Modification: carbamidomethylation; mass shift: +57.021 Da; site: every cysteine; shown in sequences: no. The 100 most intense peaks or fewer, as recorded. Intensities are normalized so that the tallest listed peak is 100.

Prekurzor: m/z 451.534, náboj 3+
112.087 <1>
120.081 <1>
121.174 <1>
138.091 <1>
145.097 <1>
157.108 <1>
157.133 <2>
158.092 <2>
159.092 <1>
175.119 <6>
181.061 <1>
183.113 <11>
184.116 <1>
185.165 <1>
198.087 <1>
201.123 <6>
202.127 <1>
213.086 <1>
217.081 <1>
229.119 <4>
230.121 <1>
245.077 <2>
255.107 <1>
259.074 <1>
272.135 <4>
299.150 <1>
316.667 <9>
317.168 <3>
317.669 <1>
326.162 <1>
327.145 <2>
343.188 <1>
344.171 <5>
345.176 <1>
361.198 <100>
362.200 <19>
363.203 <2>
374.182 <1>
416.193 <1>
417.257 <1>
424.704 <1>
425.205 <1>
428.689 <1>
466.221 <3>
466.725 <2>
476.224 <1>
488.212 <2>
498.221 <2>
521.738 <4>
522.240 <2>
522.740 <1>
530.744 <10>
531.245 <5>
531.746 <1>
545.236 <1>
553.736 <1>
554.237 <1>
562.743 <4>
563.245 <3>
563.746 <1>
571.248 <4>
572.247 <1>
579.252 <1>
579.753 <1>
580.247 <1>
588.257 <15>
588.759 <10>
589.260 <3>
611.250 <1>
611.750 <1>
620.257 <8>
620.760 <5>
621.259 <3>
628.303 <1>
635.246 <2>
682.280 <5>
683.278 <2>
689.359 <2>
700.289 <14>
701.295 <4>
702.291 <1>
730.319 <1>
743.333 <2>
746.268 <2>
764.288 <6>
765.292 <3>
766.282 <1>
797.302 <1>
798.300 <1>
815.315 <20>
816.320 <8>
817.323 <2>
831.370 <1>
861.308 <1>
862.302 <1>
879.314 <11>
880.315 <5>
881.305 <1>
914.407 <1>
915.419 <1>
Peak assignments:
175.119	y1 +R
361.198	y2 +W
476.224	y3 +D
316.667	y4++ +R
374.182	y5++ +D
424.704	y6++ +T
498.221	y7++ +M[Oxidation]
562.743	y8++ +E
620.257	y9++ +D
229.119	b2 +LD
157.108	y1-H2O
158.092	y1-NH3
343.188	y2-H2O
344.171	y2-NH3
831.370	y6-NH3
416.193	y6-NH3++
466.221	y7-CH4SO++
530.744	y8-CH4SO++
553.736	y8-H2O++
588.257	y9-CH4SO++
611.250	y9-H2O++
201.123	a2
217.081	int. TD
245.077	int. DE
272.135	int. DR
488.212	int. TDRD
112.087	imm. R-NH3
159.092	imm. W
202.127	a2 isotope
230.121	b2 isotope
317.168	y4++ isotope
317.669	y4++ 2nd isotope
345.176	y2-NH3 isotope
362.200	y2 isotope
363.203	y2 2nd isotope
425.205	y6++ isotope
466.725	y7-CH4SO++ isotope
531.245	y8-CH4SO++ isotope
531.746	y8-CH4SO++ 2nd isotope
554.237	y8-H2O++ isotope
563.245	y8++ isotope
563.746	y8++ 2nd isotope
588.759	y9-CH4SO++ isotope
589.260	y9-CH4SO++ 2nd isotope
611.750	y9-H2O++ isotope
620.760	y9++ isotope
621.259	y9++ 2nd isotope
Top candidate: LDEM[Oxidation]TDRDWR (near certain)
Mods: oxidation on M4; Molecular formula: C55H85N17O21S; Calculated mass: 1351.5827 Da; Matched intensity: 65%; Backbone bonds with an ion: 9 of 9; Source protein: Probable ATP-dependent RNA helicase DDX23 (DDX23, Q9BUQ8); Protein's organism: Homo sapiens; Measured neutral mass: 1351.580 Da

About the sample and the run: Taxonomy: Homo sapiens. Protease for the digest: trypsin. Fragmentation type: HCD.